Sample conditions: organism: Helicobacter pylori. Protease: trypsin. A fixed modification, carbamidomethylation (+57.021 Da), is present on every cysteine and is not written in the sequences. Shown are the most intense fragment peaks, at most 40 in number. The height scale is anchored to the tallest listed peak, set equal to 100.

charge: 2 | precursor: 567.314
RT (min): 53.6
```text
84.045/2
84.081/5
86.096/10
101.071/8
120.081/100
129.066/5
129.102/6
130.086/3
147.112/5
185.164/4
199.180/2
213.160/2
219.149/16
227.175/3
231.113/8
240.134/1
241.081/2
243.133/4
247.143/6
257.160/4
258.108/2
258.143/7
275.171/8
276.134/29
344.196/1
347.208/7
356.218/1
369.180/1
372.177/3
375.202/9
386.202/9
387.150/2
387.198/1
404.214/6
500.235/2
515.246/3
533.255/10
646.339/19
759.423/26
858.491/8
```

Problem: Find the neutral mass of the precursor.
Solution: First m/z − 1.00728, then × 2: 1132.613 Da.

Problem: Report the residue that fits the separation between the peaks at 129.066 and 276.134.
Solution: Here the gap is 147.068, a match for phenylalanine (F) with its residue mass of 147.068.

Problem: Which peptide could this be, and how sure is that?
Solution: GAFVILEEQK
How sure: secure

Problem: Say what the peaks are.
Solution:
ion	m/z
imm F	120.081
b3+	276.134
y6+	759.423
y5+	646.339
int(FV-CO)	219.149
y4+	533.255
imm L/I	86.096
b4+	375.202
y3-H2O+	386.202
a2+	101.071
y2+	275.171
y7+	858.491
y2-NH3+	258.143
a4+	347.208
y1-H2O+	129.102
y3+	404.214
int(FV)	247.143
y1+	147.112
b2+	129.066
imm K-NH3	84.081
int(LE)	243.133
int(VI-CO)	185.164
y2-H2O+	257.160
y4-H2O+	515.246
int(IL)	227.175
y1-NH3+	130.086
int(LEE)	372.177
int(IL-CO)	199.180
int(EQ)	258.108
int(LEEQ)	500.235
imm E-H2O	84.045
int(VI)	213.160
int(EEQ)	387.150
int(ILE)	356.218